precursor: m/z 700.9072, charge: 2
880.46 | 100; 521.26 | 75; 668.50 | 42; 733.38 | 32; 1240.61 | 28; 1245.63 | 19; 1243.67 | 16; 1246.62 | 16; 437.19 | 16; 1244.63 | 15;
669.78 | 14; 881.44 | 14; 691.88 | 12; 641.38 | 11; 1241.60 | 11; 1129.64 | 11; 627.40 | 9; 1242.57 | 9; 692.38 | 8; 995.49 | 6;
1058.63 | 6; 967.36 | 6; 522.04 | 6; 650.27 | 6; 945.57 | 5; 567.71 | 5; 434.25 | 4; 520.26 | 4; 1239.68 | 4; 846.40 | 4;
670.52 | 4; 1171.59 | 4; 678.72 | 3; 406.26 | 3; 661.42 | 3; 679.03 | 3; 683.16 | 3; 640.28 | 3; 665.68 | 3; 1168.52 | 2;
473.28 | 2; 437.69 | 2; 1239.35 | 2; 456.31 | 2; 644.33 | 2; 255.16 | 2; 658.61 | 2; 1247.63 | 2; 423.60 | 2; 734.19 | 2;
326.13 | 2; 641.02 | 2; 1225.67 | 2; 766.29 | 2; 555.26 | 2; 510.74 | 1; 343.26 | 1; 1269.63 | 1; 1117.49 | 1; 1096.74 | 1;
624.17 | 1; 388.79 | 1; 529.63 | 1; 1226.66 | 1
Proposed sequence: (+304.21)-TDPDLVLAPR
Conf.: high
Mods: a TMTpro tag on the N-terminus
Formula: C56[13C]7H106N14[15N]2O19
Precursor mass error: +0.2 ppm
Share of listed intensity explained: 54%
Bond coverage: 7 of 9
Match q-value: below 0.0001
Precursor neutral mass: 1399.800 Da
Residues the ladder does not order: P3-D4, P9-R10
Labelled peaks:
880.46 | 100 (y8); 521.26 | 75 (b2); 668.50 | 42 (y6); 733.38 | 32 (b4); 1240.61 | 28 (unknown); 1245.63 | 19 (unknown); 1243.67 | 16 (unknown); 1246.62 | 16 (unknown); 437.19 | 16 (unknown); 1244.63 | 15 (unknown);
669.78 | 14 (unknown); 881.44 | 14 (y8 M+1); 691.88 | 12 (p-H2O++); 641.38 | 11 (unknown); 1241.60 | 11 (unknown); 1129.64 | 11 (b8); 627.40 | 9 (unknown); 1242.57 | 9 (unknown); 692.38 | 8 (unknown); 995.49 | 6 (y9);
1058.63 | 6 (b7); 967.36 | 6 (unknown); 522.04 | 6 (unknown); 650.27 | 6 (unknown); 945.57 | 5 (b6); 567.71 | 5 (unknown); 434.25 | 4 (unknown); 520.26 | 4 (unknown); 1239.68 | 4 (unknown); 846.40 | 4 (b5);
670.52 | 4 (unknown); 1171.59 | 4 (unknown); 678.72 | 3 (unknown); 406.26 | 3 (b1); 661.42 | 3 (unknown); 679.03 | 3 (unknown); 683.16 | 3 (unknown); 640.28 | 3 (unknown); 665.68 | 3 (unknown); 1168.52 | 2 (unknown);
473.28 | 2 (unknown); 437.69 | 2 (unknown); 1239.35 | 2 (unknown); 456.31 | 2 (y4); 644.33 | 2 (unknown); 255.16 | 2 (unknown); 658.61 | 2 (unknown); 1247.63 | 2 (unknown); 423.60 | 2 (unknown); 734.19 | 2 (b4 M+1);
326.13 | 2 (unknown); 641.02 | 2 (unknown); 1225.67 | 2 (unknown); 766.29 | 2 (unknown); 555.26 | 2 (unknown); 510.74 | 1 (unknown); 343.26 | 1 (unknown); 1269.63 | 1 (unknown); 1117.49 | 1 (unknown); 1096.74 | 1 (unknown);
624.17 | 1 (unknown); 388.79 | 1 (unknown); 529.63 | 1 (unknown); 1226.66 | 1 (unknown)

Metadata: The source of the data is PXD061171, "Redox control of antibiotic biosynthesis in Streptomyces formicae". Species sampled: Streptomyces formicae. Sample conditions: material: whole-cell biomass; medium: SFM agar; time: 5 days growth. Protein cleavage by trypsin. Fragmentation by CID; spectra measured on Orbitrap Eclipse. MS2 resolution: low (0.5 m/z tolerance).